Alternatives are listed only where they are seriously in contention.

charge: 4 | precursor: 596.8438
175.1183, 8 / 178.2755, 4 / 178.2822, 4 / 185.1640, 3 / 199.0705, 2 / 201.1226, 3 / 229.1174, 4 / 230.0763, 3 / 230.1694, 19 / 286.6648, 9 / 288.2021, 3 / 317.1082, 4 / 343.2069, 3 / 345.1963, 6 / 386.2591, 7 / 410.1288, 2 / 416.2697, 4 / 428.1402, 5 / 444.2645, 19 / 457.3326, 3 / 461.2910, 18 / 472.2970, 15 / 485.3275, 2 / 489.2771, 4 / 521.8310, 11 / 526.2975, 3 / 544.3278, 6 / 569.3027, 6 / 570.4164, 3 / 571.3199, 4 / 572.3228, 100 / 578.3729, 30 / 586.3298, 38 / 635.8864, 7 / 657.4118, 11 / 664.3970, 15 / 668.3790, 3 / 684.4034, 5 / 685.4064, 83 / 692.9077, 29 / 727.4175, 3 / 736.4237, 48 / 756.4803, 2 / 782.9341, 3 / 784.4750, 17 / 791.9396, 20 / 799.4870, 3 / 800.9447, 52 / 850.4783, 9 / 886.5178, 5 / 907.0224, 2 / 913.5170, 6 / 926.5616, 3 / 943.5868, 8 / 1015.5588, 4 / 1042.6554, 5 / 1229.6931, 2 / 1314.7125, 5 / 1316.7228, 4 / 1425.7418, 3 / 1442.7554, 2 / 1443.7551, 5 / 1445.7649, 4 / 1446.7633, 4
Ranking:
* (tmt)-EVNLVESGGDLVK(tmt)PGGSLR, moderate, 75%
Neutral mass: 2383.346 Da
Annotation:
175.1183, 8 [y1] / 178.2755, 4 [?] / 178.2822, 4 [?] / 185.1640, 3 [?] / 199.0705, 2 [?] / 201.1226, 3 [int. SL] / 229.1174, 4 [int. VE] / 230.0763, 3 [int. GGD] / 230.1694, 19 [whole tag] / 286.6648, 9 [?] / 288.2021, 3 [y2] / 317.1082, 4 [int. SGGD] / 343.2069, 3 [?] / 345.1963, 6 [?] / 386.2591, 7 [?] / 410.1288, 2 [?] / 416.2697, 4 [?] / 428.1402, 5 [?] / 444.2645, 19 [?] / 457.3326, 3 [int. VK(tmt)] / 461.2910, 18 [?] / 472.2970, 15 [y7²⁺] / 485.3275, 2 [?] / 489.2771, 4 [y5] / 521.8310, 11 [y8²⁺] / 526.2975, 3 [?] / 544.3278, 6 [a3] / 569.3027, 6 [y6-NH3] / 570.4164, 3 [int. LVK(tmt)] / 571.3199, 4 [?] / 572.3228, 100 [b3] / 578.3729, 30 [y9²⁺] / 586.3298, 38 [y6] / 635.8864, 7 [y10²⁺] / 657.4118, 11 [a4] / 664.3970, 15 [y11²⁺] / 668.3790, 3 [b4-NH3] / 684.4034, 5 [?] / 685.4064, 83 [b4] / 692.9077, 29 [y12²⁺] / 727.4175, 3 [y13-H2O²⁺] / 736.4237, 48 [y13²⁺] / 756.4803, 2 [a5] / 782.9341, 3 [?] / 784.4750, 17 [b5] / 791.9396, 20 [y14-H2O²⁺] / 799.4870, 3 [?] / 800.9447, 52 [y14²⁺] / 850.4783, 9 [y15²⁺] / 886.5178, 5 [?] / 907.0224, 2 [y16²⁺] / 913.5170, 6 [b6] / 926.5616, 3 [y7-NH3] / 943.5868, 8 [y7] / 1015.5588, 4 [?] / 1042.6554, 5 [y8] / 1229.6931, 2 [?] / 1314.7125, 5 [?] / 1316.7228, 4 [?] / 1425.7418, 3 [?] / 1442.7554, 2 [?] / 1443.7551, 5 [?] / 1445.7649, 4 [?] / 1446.7633, 4 [?]

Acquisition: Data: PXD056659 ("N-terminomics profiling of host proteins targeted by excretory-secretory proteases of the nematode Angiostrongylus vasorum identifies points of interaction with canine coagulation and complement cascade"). The study's record names Canis lupus familiaris and Angiostrongylus vasorum. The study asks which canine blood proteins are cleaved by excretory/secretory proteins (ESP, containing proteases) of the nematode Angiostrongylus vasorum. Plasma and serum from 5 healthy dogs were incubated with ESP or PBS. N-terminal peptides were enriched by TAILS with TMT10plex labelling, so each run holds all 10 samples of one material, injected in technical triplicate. Recorded for this sample: material: serum; health: healthy; tmt channels: Angiostrongylus vasorum ESP-treated and PBS control, 5 dogs each; extract: post-polymer N-terminal peptides (TAILS). Proteolysis was carried out with trypsin. Precursors were fragmented using HCD; instrument: Orbitrap Fusion Lumos.